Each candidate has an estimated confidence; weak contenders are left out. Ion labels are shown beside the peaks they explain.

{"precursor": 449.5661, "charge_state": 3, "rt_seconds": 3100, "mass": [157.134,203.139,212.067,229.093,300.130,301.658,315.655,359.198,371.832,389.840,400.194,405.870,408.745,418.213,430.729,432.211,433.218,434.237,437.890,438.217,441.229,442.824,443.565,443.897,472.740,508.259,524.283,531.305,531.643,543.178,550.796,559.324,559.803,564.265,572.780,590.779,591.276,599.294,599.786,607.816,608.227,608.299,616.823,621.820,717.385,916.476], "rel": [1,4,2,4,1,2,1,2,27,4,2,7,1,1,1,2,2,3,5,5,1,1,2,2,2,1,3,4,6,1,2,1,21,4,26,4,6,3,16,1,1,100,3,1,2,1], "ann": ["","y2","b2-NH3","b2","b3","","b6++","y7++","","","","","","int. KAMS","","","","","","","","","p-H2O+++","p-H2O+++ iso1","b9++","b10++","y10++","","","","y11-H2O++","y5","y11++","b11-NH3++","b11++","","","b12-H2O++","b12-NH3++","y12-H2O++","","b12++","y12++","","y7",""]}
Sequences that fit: {"NNAKAMSARAEAI": "firm"}
Modifications: none; Formula: C54H95N19O19S; Monoisotopic mass: 1345.6772 Da; Mass error: -0.6 ppm; Share of listed intensity explained: 70%; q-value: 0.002; Protein: Large ribosomal subunit protein eL29 (RPL29, P47914); Position in protein: 60-72; Species: Homo sapiens

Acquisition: Species: Homo sapiens. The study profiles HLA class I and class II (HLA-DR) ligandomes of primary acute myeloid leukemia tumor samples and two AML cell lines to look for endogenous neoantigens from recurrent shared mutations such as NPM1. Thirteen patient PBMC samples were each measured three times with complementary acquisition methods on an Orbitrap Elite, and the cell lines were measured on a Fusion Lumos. Sample conditions: material: peripheral blood mononuclear cells; clinical group: acute myeloid leukemia; extract: HLA-bound peptides (immunoprecipitation). A protease was not used on the sample before the peptides were measured. Fragmentation | CID.